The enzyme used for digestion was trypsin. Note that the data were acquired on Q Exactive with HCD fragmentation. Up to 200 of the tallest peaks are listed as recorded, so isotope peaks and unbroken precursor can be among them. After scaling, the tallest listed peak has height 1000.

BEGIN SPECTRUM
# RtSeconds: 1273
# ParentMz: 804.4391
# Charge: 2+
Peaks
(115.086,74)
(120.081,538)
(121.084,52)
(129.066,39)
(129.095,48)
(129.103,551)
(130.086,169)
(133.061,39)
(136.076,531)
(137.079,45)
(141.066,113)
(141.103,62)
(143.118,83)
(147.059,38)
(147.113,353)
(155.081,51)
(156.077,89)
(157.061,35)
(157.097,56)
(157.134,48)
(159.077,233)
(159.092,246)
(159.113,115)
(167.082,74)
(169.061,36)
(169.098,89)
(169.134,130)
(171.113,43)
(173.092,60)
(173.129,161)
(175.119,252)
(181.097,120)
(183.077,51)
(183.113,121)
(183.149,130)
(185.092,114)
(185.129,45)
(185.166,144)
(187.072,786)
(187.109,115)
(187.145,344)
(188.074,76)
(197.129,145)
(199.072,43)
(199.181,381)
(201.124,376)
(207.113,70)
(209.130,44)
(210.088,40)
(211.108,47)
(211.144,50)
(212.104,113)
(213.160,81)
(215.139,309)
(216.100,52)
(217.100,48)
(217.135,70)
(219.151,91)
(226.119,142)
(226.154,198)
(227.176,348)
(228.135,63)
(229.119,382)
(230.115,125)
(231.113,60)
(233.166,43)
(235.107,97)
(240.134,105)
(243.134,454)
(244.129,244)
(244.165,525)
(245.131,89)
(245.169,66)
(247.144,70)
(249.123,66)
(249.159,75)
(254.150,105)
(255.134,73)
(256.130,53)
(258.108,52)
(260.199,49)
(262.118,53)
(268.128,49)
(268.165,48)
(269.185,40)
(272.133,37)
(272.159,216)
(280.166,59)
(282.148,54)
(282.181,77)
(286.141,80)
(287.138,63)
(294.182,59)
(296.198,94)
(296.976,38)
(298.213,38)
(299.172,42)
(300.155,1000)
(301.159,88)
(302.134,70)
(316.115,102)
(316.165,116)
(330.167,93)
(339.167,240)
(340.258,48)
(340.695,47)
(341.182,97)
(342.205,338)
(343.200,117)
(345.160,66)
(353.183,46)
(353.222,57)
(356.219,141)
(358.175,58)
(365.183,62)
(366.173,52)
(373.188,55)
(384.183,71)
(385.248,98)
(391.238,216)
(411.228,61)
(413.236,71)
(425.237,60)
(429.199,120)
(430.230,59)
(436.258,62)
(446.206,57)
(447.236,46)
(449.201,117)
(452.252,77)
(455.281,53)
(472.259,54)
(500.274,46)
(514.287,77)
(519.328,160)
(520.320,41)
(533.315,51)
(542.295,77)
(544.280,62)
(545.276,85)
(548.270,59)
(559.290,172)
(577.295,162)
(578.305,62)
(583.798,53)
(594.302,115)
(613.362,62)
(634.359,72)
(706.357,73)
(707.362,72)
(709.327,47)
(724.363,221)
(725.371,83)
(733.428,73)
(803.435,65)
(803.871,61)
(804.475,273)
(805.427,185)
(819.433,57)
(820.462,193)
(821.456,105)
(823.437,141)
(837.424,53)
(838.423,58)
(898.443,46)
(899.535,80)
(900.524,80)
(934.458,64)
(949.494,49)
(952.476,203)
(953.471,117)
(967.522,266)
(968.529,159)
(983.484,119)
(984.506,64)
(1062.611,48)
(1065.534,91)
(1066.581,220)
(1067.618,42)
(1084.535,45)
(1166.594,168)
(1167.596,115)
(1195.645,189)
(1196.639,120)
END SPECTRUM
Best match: GELLEVFSVDKFPK
Match probability: 0.99
PTMs: none; Molecular formula: C76H118N16O22; Precursor mass error: +1.9 ppm; Backbone bonds with an ion: 12 of 13; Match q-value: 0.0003; Order not fixed by the main ion series: G1-E2
Annotated peaks:
120.081	immonium F
121.084	immonium F+i
129.103	y1-18
130.086	y1-17
147.113	y1
159.077	a2
169.061	b2-18
187.072	b2
188.074	b2+i
226.154	y2-18
244.165	y2
245.169	y2+i
272.159	a3
282.148	b3-18
300.155	b3
301.159	b3+i
302.134	internal-SVD
342.205	internal-LEV
343.200	internal-VDK
356.219	internal-ELL
385.248	a4
391.238	y3
413.236	b4
430.230	internal-SVDK
449.201	internal-FSVD
519.328	y4
634.359	y5
733.428	y6
820.462	y7
967.522	y8
968.529	y8+i
1066.581	y9
1195.645	y10
1196.639	y10+i